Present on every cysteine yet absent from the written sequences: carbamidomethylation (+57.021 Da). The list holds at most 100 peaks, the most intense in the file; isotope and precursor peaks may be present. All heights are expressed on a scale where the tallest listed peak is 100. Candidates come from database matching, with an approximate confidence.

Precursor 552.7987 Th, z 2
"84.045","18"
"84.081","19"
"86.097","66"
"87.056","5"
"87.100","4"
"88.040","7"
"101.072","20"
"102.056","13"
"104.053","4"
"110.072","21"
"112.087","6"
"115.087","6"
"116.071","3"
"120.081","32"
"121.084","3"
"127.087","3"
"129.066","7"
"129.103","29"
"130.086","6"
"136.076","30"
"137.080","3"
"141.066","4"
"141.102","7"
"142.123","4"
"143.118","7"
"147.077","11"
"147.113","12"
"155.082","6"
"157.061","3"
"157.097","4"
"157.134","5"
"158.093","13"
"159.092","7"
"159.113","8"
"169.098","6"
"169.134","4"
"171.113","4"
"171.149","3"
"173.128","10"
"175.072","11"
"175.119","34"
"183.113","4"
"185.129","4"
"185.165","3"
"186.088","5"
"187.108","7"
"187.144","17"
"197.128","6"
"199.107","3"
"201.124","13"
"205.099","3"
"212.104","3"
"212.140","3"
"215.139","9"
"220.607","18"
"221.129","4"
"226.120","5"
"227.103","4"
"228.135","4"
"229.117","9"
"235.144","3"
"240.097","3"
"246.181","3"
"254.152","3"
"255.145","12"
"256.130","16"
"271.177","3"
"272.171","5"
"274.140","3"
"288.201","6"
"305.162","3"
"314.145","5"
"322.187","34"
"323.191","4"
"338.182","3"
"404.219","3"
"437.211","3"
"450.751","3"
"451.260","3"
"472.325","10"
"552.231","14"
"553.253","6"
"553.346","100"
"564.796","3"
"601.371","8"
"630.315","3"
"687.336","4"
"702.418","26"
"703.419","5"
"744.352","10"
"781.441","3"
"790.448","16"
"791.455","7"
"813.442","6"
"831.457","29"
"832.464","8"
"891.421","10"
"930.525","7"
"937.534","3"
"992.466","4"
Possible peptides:
* SSVETEAIIR, very strong
Mass error: +0.5 ppm | Cleavages seen: 7 of 9
Annotated peaks: 175.119 = y1 | 288.201 = y2 | 472.325 = y4 | 601.371 = y5 | 702.418 = y6 | 831.457 = y7 | 930.525 = y8 | 175.072 = b2 | 274.140 = b3 | 158.093 = y1-NH3 | 271.177 = y2-NH3 | 813.442 = y7-H2O | 157.061 = b2-H2O | 256.130 = b3-H2O | 147.077 = a2 | 84.045 = immonium E-H2O | 86.097 = immonium L/I | 102.056 = immonium E | 112.087 = immonium R-NH3 | 87.100 = immonium L/I isotope | 703.419 = y6 isotope | 832.464 = y7 isotope

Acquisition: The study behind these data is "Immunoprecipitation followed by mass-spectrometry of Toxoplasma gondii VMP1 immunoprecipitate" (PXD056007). The biological material was derived from Toxoplasma gondii RH. Conditions of this sample: strain: RH TIR1; material: tachyzoites grown in human foreskin fibroblasts; genotype: VMP1 auxin-inducible degron, HA-tagged; treatment: no auxin (IAA); time: 48 h post-infection; extract: anti-HA immunoprecipitate. The proteins underwent trypsin digestion. The peptide ions were fragmented by HCD; the mass spectrometer was Q Exactive HF.